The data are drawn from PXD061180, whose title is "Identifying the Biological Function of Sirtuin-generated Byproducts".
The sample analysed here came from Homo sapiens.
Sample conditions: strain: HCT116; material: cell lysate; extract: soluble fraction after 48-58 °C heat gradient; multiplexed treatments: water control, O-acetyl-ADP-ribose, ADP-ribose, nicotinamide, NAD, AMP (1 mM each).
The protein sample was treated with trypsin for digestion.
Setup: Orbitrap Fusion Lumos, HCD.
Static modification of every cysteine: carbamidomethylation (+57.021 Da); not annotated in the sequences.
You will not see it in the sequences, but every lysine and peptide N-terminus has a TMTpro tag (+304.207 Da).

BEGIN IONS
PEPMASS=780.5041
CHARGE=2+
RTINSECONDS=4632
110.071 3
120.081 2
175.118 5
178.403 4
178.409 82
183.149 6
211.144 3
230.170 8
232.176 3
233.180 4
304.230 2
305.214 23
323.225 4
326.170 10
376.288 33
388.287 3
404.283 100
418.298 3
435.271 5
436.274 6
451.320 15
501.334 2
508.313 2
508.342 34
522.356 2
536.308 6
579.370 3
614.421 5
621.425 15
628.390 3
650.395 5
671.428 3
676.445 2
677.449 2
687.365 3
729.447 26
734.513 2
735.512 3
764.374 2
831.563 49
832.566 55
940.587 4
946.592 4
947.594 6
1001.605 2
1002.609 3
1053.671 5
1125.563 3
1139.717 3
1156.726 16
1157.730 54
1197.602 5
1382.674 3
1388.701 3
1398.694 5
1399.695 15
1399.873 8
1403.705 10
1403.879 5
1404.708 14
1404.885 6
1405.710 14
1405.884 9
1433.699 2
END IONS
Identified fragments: b1 at 404.283 | y5 at 831.563 | y2 at 508.342 | a1 at 376.288 | b4 at 729.447 | tag ion at 305.214 | y8 at 1156.726 | y3 at 621.425 | y1 at 451.320 | internal PLD at 326.170 | internal PL-CO at 183.149 | internal PLDPL at 536.308 | b3 at 614.421 | y6 at 946.592 | internal PL at 211.144 | b2 at 501.334 | y4 at 734.513
Interpretation: VPLDPLIGK (confident, 99%)
Mods: only the fixed ones
Explained intensity: 47%
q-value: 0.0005
Protein: Cytosolic Fe-S cluster assembly factor NUBP1 (NUBP1, P53384)
Location: 267-275
Neutral mass: 1558.994 Da
Residues the ladder does not order: none